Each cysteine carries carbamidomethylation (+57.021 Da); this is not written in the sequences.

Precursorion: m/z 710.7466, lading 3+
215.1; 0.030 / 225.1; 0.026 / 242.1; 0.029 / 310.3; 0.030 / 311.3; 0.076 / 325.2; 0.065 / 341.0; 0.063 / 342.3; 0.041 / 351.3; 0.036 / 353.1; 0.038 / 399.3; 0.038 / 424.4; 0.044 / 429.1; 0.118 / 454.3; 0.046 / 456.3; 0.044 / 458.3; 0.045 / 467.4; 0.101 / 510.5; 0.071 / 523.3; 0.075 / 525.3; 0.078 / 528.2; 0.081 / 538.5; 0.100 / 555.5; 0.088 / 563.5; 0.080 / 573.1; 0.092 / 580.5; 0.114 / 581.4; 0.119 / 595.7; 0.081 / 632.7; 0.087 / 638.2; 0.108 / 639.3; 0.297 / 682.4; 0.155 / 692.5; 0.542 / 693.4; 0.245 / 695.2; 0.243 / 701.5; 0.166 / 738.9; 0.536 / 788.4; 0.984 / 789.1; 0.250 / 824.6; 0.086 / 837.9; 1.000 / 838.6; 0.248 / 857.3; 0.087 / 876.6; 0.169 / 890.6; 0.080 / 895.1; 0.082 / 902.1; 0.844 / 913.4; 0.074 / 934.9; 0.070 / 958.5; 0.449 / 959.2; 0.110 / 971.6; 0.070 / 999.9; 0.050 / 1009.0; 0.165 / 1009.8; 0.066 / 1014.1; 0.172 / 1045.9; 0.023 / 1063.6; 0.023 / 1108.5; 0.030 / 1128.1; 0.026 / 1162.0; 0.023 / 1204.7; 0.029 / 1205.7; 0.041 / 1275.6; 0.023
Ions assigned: y7++ at 424.4 | y12++ at 695.2 | y13++ +S at 738.9 | y14++ +V at 788.4 | y15++ +V at 837.9 | y16++ +Q at 902.1 | y17++ +L at 958.5 | y18++ +T at 1009.0 | b2+ +LT at 215.1 | b4+ +LQ at 456.3 | b5+ +V at 555.5 | b3-H2O+ at 310.3 | b13-H2O++ at 701.5 | y10++ or y5-NH3+ at 581.4 | y11++ or y17+++ at 639.3
Putative IDs:
1. LTLQVVSIDEQGK[+8.0142]LNVSIR[+10.0083] (near certain)
Modified residues: a heavy SILAC label on K13 and a heavy SILAC label on R19 | Theoretical neutral mass: 2129.2175 Da | Matched intensity: 53% | Backbone bonds with an ion: 8 of 18 | From protein: Uncharacterized protein (NWMN_1746, A0A0H3KHB9) | Residues: 111-129 | Measured neutral mass: 2129.218 Da | Stretches of unproven order: I8-G12, K13-R19

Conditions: The specimen is from Staphylococcus aureus subsp. aureus str. Newman. Experimental condition: strain: Newman; material: cells; medium: chemically defined medium without methionine; treatment: methionine addition after methionine deprivation; dose: 10 mM methionine. enzyme=trypsin. Low-resolution MS/MS; allow 0.5 m/z on fragment masses.